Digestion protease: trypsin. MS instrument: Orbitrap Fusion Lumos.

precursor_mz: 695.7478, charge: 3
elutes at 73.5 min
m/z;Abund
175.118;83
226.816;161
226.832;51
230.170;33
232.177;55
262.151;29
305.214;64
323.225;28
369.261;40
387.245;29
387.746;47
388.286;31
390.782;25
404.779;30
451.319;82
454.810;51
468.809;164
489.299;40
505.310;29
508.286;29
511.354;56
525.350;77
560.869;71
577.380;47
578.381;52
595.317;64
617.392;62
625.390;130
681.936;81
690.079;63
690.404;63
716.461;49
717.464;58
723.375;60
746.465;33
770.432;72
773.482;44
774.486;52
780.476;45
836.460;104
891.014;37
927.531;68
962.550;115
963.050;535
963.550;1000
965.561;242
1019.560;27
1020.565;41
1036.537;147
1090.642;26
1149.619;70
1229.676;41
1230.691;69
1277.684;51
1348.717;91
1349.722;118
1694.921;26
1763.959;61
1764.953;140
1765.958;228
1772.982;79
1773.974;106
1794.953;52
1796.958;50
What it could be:
* [TMTpro]-K[TMTpro]AQIAELQSFVSR 99%
Modifications: a TMTpro tag on the N-terminus and a TMTpro tag on K1
Molecular formula: C81[13C]14H159N21[15N]4O26
Calculated monoisotopic mass: 2084.2239 Da
Matched intensity: 27%
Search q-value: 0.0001
Observed mass: 2084.222 Da
Order taken from the database: F10-V11
Annotation:
468.809  b(3)(2+)
1036.537  y(9)
625.390  b(6)(2+)
1349.722  y(12) isotope
836.460  y(7)
1348.717  y(12)
175.118  y(1)
681.936  b(7)(2+)
525.350  b(4)(2+)
560.869  b(5)(2+)
1149.619  y(10)
595.317  y(5)
305.214  tag ion
723.375  y(6)
1277.684  y(11)
780.476  b(9)-H2O(2+)
369.261  b(1)(2+)
404.779  b(2)(2+)
262.151  y(2)
508.286  y(4)